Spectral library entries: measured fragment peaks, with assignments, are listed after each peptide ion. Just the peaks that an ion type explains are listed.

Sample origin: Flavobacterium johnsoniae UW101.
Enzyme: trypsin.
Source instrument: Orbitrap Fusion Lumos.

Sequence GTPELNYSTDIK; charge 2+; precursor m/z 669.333
129.102 (0.33) = y1-H2O
130.086 (0.20) = y1-NH3
131.081 (0.16) = a2
147.113 (0.38) = y1
159.076 (0.19) = b2
199.108 (0.57) = internal TP
227.103 (0.96) = internal PE
228.134 (0.14) = a3
238.119 (0.08) = b3-H2O
260.197 (0.68) = y2
340.187 (0.24) = internal PEL
365.146 (0.06) = internal NYS
375.224 (0.07) = y3
391.198 (0.07) = internal LNY
454.231 (0.13) = internal PELN
476.271 (0.13) = y4
563.305 (0.19) = y5
581.789 (0.10) = y10-NH3++
590.299 (0.50) = y10++
617.294 (0.10) = internal PELNY
726.368 (0.28) = y6
840.410 (0.55) = y7
953.494 (1.00) = y8
1064.519 (0.10) = y9-H2O
1082.536 (0.45) = y9
1179.589 (0.31) = y10
Chance of being right: 0.99

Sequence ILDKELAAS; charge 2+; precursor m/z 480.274
106.049 (0.84) = y1
115.086 (0.06) = internal AA-CO
143.081 (0.09) = internal AA
159.076 (0.18) = y2-H2O
177.087 (0.44) = y2
199.180 (1.00) = a2
227.176 (0.33) = b2
244.130 (0.13) = internal DK
355.161 (0.14) = internal DKE-H2O
357.214 (0.12) = internal LDK
373.172 (0.11) = internal DKE
442.266 (0.12) = internal KELA
486.255 (0.24) = internal LDKE
581.330 (0.09) = b5-H2O
599.341 (0.25) = b5
712.422 (0.16) = b6
715.360 (0.13) = y7-H2O
733.373 (0.74) = y7
783.462 (0.54) = b7
846.457 (0.42) = y8
854.499 (0.16) = b8
Chance of being right: 0.99

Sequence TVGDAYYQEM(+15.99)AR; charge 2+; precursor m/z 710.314
136.075 (0.12) = Imm-Y
173.128 (1.00) = a2
175.119 (0.07) = y1
201.123 (0.19) = b2
244.093 (0.08) = internal GDA
246.157 (0.04) = y2
258.145 (0.04) = b3
272.124 (0.03) = internal VGD
329.194 (0.03) = y3-CH4SO
393.191 (0.04) = y3
398.172 (0.03) = y6-H2O++
444.209 (0.03) = b5
458.236 (0.04) = y4-CH4SO
522.232 (0.06) = y4
586.297 (0.10) = y5-CH4SO
650.293 (0.14) = y5
749.359 (0.26) = y6-CH4SO
813.359 (0.33) = y6
912.424 (0.26) = y7-CH4SO
976.424 (0.28) = y7
983.461 (0.18) = y8-CH4SO
1047.460 (0.10) = y8
1098.486 (0.10) = y9-CH4SO
1155.510 (0.62) = y10-CH4SO
1162.495 (0.03) = y9
1202.474 (0.03) = y10-NH3
1219.508 (0.40) = y10
Chance of being right: 0.99

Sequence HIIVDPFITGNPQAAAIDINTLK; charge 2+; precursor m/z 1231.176
223.155 (0.77) = a2
251.150 (1.00) = b2
260.197 (0.08) = y2
273.119 (0.05) = internal TGN
297.157 (0.08) = internal PQA
346.224 (0.54) = b3-H2O
361.245 (0.09) = y3
364.235 (0.44) = b3
435.305 (0.08) = a4
439.232 (0.07) = internal PQAAA
441.272 (0.05) = internal IIVD
463.304 (0.17) = b4
475.288 (0.11) = y4
578.330 (0.46) = b5
588.373 (0.14) = y5
630.325 (0.06) = internal PFITGN
703.400 (0.17) = y6
752.402 (0.05) = b14++
816.479 (0.08) = y7
822.453 (0.10) = b7
887.522 (0.16) = y8
935.533 (0.15) = b8
958.557 (0.14) = y9
1029.597 (0.08) = y10
1207.645 (0.22) = b11
1254.707 (0.48) = y12
1425.776 (0.12) = y14
1526.821 (0.16) = y15
1639.890 (0.05) = y16
1867.010 (0.06) = y18-NH3
1884.023 (0.27) = y18
Chance of being right: 0.99